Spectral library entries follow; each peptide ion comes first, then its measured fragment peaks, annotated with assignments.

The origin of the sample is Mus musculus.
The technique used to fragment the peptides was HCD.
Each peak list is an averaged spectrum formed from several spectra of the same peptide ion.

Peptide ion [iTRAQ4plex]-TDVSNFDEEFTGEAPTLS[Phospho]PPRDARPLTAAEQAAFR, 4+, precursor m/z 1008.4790
m=102.055 h=48 "E immonium"
m=120.081 h=235 "F immonium"
m=138.055 h=56
m=145.109 h=57 "intact tag"
m=175.119 h=116 "y1+"
m=204.087 h=48
m=211.119 h=41
m=218.162 h=64 "a1+"
m=246.157 h=76 "b1+"
m=361.184 h=449 "b2+"
m=432.259 h=45 "a3+"
m=460.253 h=286 "b3+"
m=466.241 h=64 "int PPRD"
m=529.276 h=66 "b4-H2O+"
m=547.286 h=96 "b4+"
m=592.322 h=62 "y5+"
m=617.331 h=34
m=623.003 h=717 "y17+++"
m=643.314 h=45 "b5-H2O+"
m=646.010 h=46
m=661.328 h=156 "b5+"
m=684.039 h=35
m=701.384 h=963 "y13++"
m=749.739 h=113
m=773.417 h=138
m=780.403 h=35 "a6+"
m=798.380 h=57
m=808.398 h=130 "b6+"
m=869.121 h=43
m=910.516 h=35
m=918.151 h=35
m=918.482 h=79
m=923.424 h=160 "b7+"
m=925.492 h=69 "y17-NH3++"
m=934.002 h=128 "y17++"
m=961.495 h=59
m=979.484 h=48
m=979.733 h=146
m=979.981 h=176
m=983.986 h=346 "precursor-H3PO4++++"
m=984.236 h=999 "precursor-H3PO4++++ isotope"
m=984.484 h=848 "precursor-H3PO4++++ 2nd isotope"
m=988.738 h=55
m=988.986 h=53
m=998.500 h=37
m=1004.184 h=83
m=1004.499 h=165
m=1042.516 h=47
m=1052.464 h=87 "b8+"
m=1091.545 h=38
m=1115.592 h=77
m=1124.086 h=63
m=1124.605 h=106
m=1129.883 h=58
m=1158.563 h=93
m=1174.620 h=114 "y11+"
m=1181.507 h=134 "b9+"
m=1191.574 h=54
m=1230.259 h=51
m=1258.594 h=37
m=1263.612 h=38
m=1263.941 h=111
m=1266.597 h=63 "b22-H3PO4++"
m=1328.579 h=35 "b10+"
P(correct): 85%
Close rivals: [iTRAQ4plex]-TDVSNFDEEFTGEAPT[Phospho]LSPPRDARPLTAAEQAAFR - 10%; [iTRAQ4plex]-TDVSNFDEEFT[Phospho]GEAPTLSPPRDARPLTAAEQAAFR - 5%

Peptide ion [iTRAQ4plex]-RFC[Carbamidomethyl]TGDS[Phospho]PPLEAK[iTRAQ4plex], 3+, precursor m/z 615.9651
m=110.071 h=41
m=145.106 h=25 "intact tag"
m=158.964 h=34
m=175.119 h=30
m=183.150 h=20 "int PL-CO"
m=211.144 h=23 "int PL"
m=254.114 h=26
m=291.215 h=132 "y1+"
m=328.175 h=26
m=351.219 h=138 "y5++"
m=362.252 h=293 "y2+"
m=376.695 h=29
m=399.745 h=352 "y6++"
m=441.206 h=204 "b6++"
m=443.236 h=50
m=453.724 h=23
m=466.715 h=20
m=473.284 h=108 "y3-H2O+"
m=475.218 h=20
m=475.717 h=506 "b7-H3PO4++"
m=491.294 h=333 "y3+"
m=495.777 h=62
m=501.240 h=49
m=509.247 h=22
m=510.245 h=999
m=523.748 h=26
m=524.244 h=656 "b8-H3PO4++"
m=549.358 h=37
m=551.305 h=23
m=558.766 h=48
m=567.317 h=87
m=572.770 h=73 "b9-H3PO4++"
m=577.300 h=67
m=577.634 h=86
m=582.970 h=318
m=583.306 h=621 "precursor-H3PO4+++"
m=589.317 h=30
m=589.646 h=42
m=592.313 h=51
m=592.563 h=31
m=604.378 h=228 "y4+"
m=610.300 h=31
m=629.310 h=65 "b10-H3PO4++"
m=653.849 h=66
m=664.803 h=18
m=683.424 h=34 "y5-H2O+"
m=684.409 h=19 "y5-NH3+"
m=688.849 h=19
m=693.832 h=49 "b11-H3PO4++"
m=694.330 h=57 "b11-H3PO4++ isotope"
m=700.426 h=21
m=701.431 h=629 "y5+"
m=723.332 h=26
m=741.383 h=27
m=766.378 h=21 "b5+"
m=783.406 h=21
m=798.482 h=140 "y6+"
m=802.400 h=19
m=802.913 h=21
m=806.457 h=24
m=867.516 h=27
m=881.407 h=80 "b6+"
m=950.426 h=303 "b7-H3PO4+"
m=1047.485 h=51 "b8-H3PO4+"
P(correct): 99%

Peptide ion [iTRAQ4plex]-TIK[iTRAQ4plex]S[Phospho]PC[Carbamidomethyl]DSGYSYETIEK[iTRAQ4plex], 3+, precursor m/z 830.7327
m=136.075 h=502 "Y immonium"
m=193.022 h=106
m=229.869 h=124
m=246.161 h=131 "b1+"
m=261.126 h=110
m=291.214 h=759 "y1+"
m=316.226 h=154 "b3++"
m=350.735 h=904 "b4-H3PO4++"
m=352.488 h=108
m=363.934 h=132
m=365.482 h=117
m=373.119 h=110 "int PC[Carbamidomethyl]D"
m=408.525 h=130
m=420.256 h=659 "y2+"
m=438.214 h=141
m=464.279 h=108
m=533.343 h=552 "y3+"
m=536.787 h=999 "b7-H3PO4++"
m=551.181 h=108
m=571.303 h=164
m=580.310 h=311 "b8-H3PO4++"
m=585.772 h=151 "b7++"
m=608.814 h=986 "b9-H3PO4++"
m=629.676 h=125
m=631.435 h=166 "b3+"
m=634.388 h=984 "y4+"
m=648.800 h=285 "b9-H2O++"
m=676.347 h=490
m=690.347 h=408 "b10-H3PO4++"
m=700.460 h=636 "b4-H3PO4+"
m=701.454 h=177 "b4-H3PO4+ isotope"
m=709.466 h=150
m=719.807 h=106
m=724.859 h=610
m=733.880 h=241
m=734.356 h=163
m=745.429 h=238 "y5-H2O+"
m=763.433 h=800 "y5+"
m=782.373 h=176
m=792.057 h=241
m=792.408 h=275
m=797.396 h=267
m=797.742 h=285
m=798.073 h=788 "precursor-H3PO4+++"
m=804.072 h=179
m=806.390 h=198
m=815.394 h=184 "b12-H3PO4++"
m=879.925 h=266 "b13-H3PO4++"
m=921.412 h=123
m=924.563 h=129
m=926.495 h=771 "y6+"
m=1013.524 h=923 "y7+"
m=1017.997 h=211
m=1064.371 h=121
m=1124.560 h=296
m=1174.502 h=143
m=1176.589 h=245 "y8+"
m=1216.598 h=220
m=1233.615 h=158 "y9+"
m=1320.649 h=402 "y10+"
m=1321.625 h=248
m=1435.671 h=144 "y11+"
m=1692.806 h=158
m=1693.757 h=150
P(correct): 99%

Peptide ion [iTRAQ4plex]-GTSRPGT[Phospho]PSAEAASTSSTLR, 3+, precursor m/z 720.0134
m=102.055 h=15 "E immonium"
m=110.072 h=62
m=141.102 h=24
m=145.108 h=55 "intact tag"
m=158.964 h=27
m=163.121 h=37
m=174.137 h=16 "a1+"
m=175.119 h=67 "y1+"
m=238.119 h=25
m=272.172 h=41
m=291.215 h=74
m=317.159 h=28
m=350.697 h=37 "b6++"
m=391.213 h=35
m=392.216 h=861 "b7-H3PO4++"
m=401.221 h=27
m=408.196 h=16
m=440.744 h=28 "b8-H3PO4++"
m=475.253 h=26
m=484.258 h=29 "b9-H3PO4++"
m=519.777 h=32 "b10-H3PO4++"
m=524.240 h=44 "b9-H2O++"
m=528.824 h=28
m=529.290 h=33 "b4-NH3+"
m=546.313 h=40 "b4+"
m=557.237 h=30
m=563.316 h=42 "y5+"
m=565.773 h=31
m=584.297 h=147 "b11-H3PO4++"
m=586.372 h=34
m=611.806 h=26
m=619.815 h=80 "b12-H3PO4++"
m=621.303 h=38
m=633.287 h=56 "b11++"
m=639.319 h=62 "y13++"
m=655.336 h=67 "b13-H3PO4++"
m=664.359 h=48 "y6+"
m=668.808 h=41 "b12++"
m=669.311 h=44 "b12++ isotope"
m=672.671 h=28
m=673.010 h=40
m=675.349 h=29
m=676.018 h=24
m=681.019 h=26
m=681.354 h=159
m=686.347 h=26
m=686.687 h=65
m=687.024 h=129
m=687.356 h=999 "precursor-H3PO4+++"
m=693.357 h=133
m=695.844 h=24
m=696.093 h=29
m=714.010 h=41 "precursor-H2O+++"
m=714.343 h=77 "precursor-NH3+++"
m=751.396 h=159 "y7+"
m=783.424 h=72 "b7-H3PO4+"
m=822.432 h=145 "y8+"
m=893.473 h=122 "y9+"
m=929.972 h=27 "y19-H3PO4++"
m=958.479 h=93
m=1022.517 h=52 "y10+"
m=1043.544 h=16
m=1093.547 h=43 "y11+"
m=1277.636 h=216 "y13+"
P(correct): 99%